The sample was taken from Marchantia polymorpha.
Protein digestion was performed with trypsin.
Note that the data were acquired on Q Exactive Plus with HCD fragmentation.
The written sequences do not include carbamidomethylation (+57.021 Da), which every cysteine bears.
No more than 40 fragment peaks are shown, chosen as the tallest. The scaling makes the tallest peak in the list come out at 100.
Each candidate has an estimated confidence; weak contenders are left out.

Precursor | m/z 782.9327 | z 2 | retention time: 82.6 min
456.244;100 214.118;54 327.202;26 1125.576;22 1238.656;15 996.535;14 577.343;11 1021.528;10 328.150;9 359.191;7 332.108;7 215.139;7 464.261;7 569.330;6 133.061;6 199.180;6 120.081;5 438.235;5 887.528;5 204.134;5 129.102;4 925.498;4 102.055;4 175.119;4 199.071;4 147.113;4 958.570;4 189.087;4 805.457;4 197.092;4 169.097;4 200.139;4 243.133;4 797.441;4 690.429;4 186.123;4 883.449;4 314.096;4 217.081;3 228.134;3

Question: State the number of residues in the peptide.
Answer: 14 residues in total.

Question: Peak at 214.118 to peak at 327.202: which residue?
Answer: Observed 113.084, residue mass 113.084, matched to leucine or isoleucine (L/I).

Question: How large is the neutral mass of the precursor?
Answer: Subtract 1.00728 from the m/z and multiply the result by 2: 1563.851 Da.

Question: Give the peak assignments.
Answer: y1 +K 147.113, y3 +PD 359.191, y4 +P 456.244, y7 +DLL 797.441, y8 +Q 925.498, y10 +EA 1125.576, y11 +I 1238.656, b2 +VN 214.118, b3 +I 327.202, b5 +IE 569.330, b8 +AQD 883.449, b9 +L 996.535, y1-H2O 129.102, y4-H2O 438.235, b2-NH3 197.092, a2 186.123, int NI-CO 200.139, int IE-CO 215.139, int NI 228.134, int IE 243.133, immonium E 102.055

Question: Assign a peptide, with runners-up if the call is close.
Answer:
1) VNIIEAQDLLPPDK [0.99]

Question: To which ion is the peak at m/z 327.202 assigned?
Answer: m/z 327.202 is b3: the first 3 residues (VNI), charge 1+.

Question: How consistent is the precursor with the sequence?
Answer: Calculation gives m/z 782.9327, hence an error of 0.0 ppm.

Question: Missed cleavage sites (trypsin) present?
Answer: No site was missed.

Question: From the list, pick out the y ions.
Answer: y1, y3, y4, y7, y8, y10 and y11.